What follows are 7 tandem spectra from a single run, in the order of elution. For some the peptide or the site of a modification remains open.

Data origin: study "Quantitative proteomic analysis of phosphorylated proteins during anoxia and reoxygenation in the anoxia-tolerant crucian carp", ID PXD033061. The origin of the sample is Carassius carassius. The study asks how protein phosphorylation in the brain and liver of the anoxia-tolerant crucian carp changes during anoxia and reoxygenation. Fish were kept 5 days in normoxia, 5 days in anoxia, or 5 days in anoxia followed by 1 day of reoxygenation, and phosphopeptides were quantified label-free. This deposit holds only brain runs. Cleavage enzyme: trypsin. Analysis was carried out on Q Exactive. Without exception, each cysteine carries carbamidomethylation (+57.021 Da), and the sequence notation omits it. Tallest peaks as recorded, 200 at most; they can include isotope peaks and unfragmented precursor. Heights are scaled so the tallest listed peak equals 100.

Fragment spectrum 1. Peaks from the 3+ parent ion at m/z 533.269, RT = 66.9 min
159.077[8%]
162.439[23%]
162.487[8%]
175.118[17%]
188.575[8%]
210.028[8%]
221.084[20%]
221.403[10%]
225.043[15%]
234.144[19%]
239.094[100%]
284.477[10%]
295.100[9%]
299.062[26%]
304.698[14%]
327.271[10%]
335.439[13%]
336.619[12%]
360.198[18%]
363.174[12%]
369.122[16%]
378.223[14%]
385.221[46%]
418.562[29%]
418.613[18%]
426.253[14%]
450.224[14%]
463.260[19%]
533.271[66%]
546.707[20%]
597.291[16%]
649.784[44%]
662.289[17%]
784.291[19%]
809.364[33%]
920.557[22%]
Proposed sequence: RLDKLEDMFSESK, 0.90
Monoisotopic mass: 1596.7818 Da
Matched intensity: 25%
Measured neutral mass: 1596.785 Da
Annotated peaks: 234.144 is y2 | 304.698 is b5-H2O++ | 378.223 is b6++ | 385.221 is b3 | 450.224 is y4 | 533.271 is parent+++ | 597.291 is y5

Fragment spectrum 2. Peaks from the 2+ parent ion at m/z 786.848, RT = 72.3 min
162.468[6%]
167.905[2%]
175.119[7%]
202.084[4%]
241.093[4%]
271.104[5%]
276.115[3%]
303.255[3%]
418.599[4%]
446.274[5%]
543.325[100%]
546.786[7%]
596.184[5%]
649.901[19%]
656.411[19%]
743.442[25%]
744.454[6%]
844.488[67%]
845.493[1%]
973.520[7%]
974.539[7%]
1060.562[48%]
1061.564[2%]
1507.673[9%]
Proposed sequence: SNS(ph)GSSETSLPSLAR, 0.80; else SNSGS(ph)SETSLPSLAR, 0.10
Measured neutral mass: 1571.681 Da
Annotated peaks for the first candidate: 175.119 is y1 | 202.084 is b2 | 271.104 is b3-H3PO4 | 446.274 is y4 | 543.325 is y5 | 656.411 is y6 | 743.442 is y7 | 844.488 is y8 | 845.493 is y8 isotope | 1060.562 is y10 | 1061.564 is y10 isotope

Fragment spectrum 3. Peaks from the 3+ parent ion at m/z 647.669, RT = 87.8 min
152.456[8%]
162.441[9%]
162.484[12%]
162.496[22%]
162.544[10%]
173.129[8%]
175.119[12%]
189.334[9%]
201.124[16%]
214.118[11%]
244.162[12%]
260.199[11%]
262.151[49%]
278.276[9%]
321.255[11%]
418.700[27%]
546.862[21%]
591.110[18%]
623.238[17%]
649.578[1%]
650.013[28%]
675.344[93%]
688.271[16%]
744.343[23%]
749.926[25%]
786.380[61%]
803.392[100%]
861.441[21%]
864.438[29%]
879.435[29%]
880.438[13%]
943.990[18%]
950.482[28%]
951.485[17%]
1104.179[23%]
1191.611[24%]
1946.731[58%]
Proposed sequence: VNSQIAHQFIQGLQDSR, 0.90
Monoisotopic mass: 1939.9864 Da
Matched intensity: 42%
Measured neutral mass: 1939.985 Da
Annotated peaks: 175.119 is y1 | 214.118 is b2 | 262.151 is y2 | 675.344 is y6 | 786.380 is y7-NH3 | 803.392 is y7 | 864.438 is y15++ | 1191.611 is y10

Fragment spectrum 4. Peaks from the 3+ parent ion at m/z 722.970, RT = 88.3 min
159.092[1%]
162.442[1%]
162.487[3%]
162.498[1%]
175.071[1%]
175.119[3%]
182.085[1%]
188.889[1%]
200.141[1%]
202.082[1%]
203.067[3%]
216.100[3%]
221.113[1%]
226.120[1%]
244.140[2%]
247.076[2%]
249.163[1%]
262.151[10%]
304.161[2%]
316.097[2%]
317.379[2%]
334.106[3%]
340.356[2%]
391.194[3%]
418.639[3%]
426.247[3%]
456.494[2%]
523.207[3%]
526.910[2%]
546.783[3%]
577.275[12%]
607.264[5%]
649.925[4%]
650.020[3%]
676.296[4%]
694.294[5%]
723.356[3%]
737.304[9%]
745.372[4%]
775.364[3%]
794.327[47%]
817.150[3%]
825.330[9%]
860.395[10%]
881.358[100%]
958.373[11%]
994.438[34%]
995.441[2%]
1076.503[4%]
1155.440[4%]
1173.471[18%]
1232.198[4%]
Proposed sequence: RSS(ph)LTSMDSQLSGCWESR, 0.75; else RS(ph)SLTSMDSQLSGCWESR, 0.20
Measured neutral mass: 2165.888 Da
Annotated peaks for the first candidate: 159.092 is immonium W | 175.071 is int(DS-CO) | 175.119 is y1 | 203.067 is int(DS) | 216.100 is int(SQ) | 244.140 is b2 | 247.076 is int(MD) | 262.151 is y2 | 316.097 is int(SMD-H2O) | 334.106 is int(SMD) | 391.194 is y3 | 426.247 is b4-H3PO4 | 523.207 is b9++ | 577.275 is y4 | 607.264 is b5-H2O | 694.294 is b6-H2O | 737.304 is y5 | 745.372 is b7-H3PO4 | 794.327 is y6 | 825.330 is b7-H2O | 860.395 is b8-H3PO4 | 881.358 is y7 | 958.373 is b8 | 994.438 is y8 | 995.441 is y8 isotope | 1173.471 is b10

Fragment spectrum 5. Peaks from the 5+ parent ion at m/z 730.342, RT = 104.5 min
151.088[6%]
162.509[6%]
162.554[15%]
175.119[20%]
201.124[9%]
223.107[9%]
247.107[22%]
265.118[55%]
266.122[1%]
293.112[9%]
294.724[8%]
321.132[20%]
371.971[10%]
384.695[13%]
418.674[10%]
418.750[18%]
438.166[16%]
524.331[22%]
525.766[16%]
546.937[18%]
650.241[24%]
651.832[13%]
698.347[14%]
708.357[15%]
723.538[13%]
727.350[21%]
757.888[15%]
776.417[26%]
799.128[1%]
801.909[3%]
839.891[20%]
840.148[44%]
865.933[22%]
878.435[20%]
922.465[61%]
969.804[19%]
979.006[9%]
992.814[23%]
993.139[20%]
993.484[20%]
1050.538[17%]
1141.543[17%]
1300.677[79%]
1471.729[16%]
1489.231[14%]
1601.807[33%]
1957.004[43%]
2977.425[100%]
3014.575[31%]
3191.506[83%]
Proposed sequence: EYYSEADASHCIHQILESVDHIHHHDIVHR, 0.90
Monoisotopic mass: 3646.6760 Da
Matched intensity: 42%
Measured neutral mass: 3646.674 Da
Annotated peaks: 175.119 is y1 | 265.118 is a2 | 266.122 is int(HQ) | 293.112 is b2 | 438.166 is b3-H2O | 524.331 is y4 | 525.766 is y8++ | 708.357 is y11++ | 757.888 is y12++ | 776.417 is y6 | 865.933 is y14++ | 922.465 is y15++ | 979.006 is y16++ | 992.814 is y25+++ | 1050.538 is y8 | 1300.677 is y10 | 1601.807 is y13 | 1957.004 is y16

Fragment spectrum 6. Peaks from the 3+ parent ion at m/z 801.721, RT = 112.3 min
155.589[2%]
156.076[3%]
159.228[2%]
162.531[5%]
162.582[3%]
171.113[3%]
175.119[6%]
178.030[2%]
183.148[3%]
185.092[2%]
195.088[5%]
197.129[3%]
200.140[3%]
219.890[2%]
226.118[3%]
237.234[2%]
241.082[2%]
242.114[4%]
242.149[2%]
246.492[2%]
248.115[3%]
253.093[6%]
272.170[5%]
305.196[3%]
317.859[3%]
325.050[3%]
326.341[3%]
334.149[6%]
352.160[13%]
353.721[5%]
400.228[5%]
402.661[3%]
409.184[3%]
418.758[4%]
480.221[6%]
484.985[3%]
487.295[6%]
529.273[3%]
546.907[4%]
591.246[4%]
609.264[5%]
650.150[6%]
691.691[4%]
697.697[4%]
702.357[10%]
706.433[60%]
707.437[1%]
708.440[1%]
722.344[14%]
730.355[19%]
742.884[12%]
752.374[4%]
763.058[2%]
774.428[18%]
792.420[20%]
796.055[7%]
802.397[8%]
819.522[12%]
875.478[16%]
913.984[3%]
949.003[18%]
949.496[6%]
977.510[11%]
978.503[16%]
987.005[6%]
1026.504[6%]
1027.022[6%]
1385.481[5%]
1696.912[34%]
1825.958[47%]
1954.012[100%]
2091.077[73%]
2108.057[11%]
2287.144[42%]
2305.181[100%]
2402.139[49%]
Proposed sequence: VDHGAEIVMEALRLS(ph)GGTSPQR, 0.85; else VDHGAEIVMEALRLSGGTS(ph)PQR, 0.05
Monoisotopic mass: 2402.1414 Da
Matched intensity: 48%
Measured neutral mass: 2402.141 Da
Annotated peaks for the first candidate: 175.119 is y1 | 185.092 is int(SP) | 195.088 is int(HG) | 226.118 is int(PQ) | 253.093 is int(DH) | 334.149 is b3-H2O | 352.160 is b3 | 400.228 is y3 | 409.184 is b4 | 480.221 is b5 | 609.264 is b6 | 702.357 is y7 | 722.344 is b7 | 730.355 is y20+++ | 742.884 is y14-H3PO4++ | 792.420 is y15-H3PO4++ | 796.055 is parent-NH3+++ | 949.003 is y18-H3PO4++ | 949.496 is y18-H3PO4++ isotope | 977.510 is y19-H3PO4++ | 1026.504 is y19++ | 1696.912 is y16-H3PO4 | 1825.958 is y17-H3PO4 | 1954.012 is y19-H3PO4 | 2091.077 is y20-H3PO4

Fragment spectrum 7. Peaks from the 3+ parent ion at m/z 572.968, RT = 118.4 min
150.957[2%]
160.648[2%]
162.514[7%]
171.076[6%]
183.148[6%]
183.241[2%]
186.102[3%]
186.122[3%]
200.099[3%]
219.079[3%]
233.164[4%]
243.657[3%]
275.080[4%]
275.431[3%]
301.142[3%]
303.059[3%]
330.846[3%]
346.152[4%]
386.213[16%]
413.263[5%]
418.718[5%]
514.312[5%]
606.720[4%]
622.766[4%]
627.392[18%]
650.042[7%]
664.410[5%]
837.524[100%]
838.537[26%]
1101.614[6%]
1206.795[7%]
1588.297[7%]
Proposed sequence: DMCNVFLPIIKPGGR, 0.90
Monoisotopic mass: 1715.8851 Da
Matched intensity: 52%
Measured neutral mass: 1715.882 Da
Annotated peaks: 219.079 is a2 | 275.080 is int(CN) | 386.213 is y4 | 514.312 is y5 | 627.392 is y6 | 837.524 is y8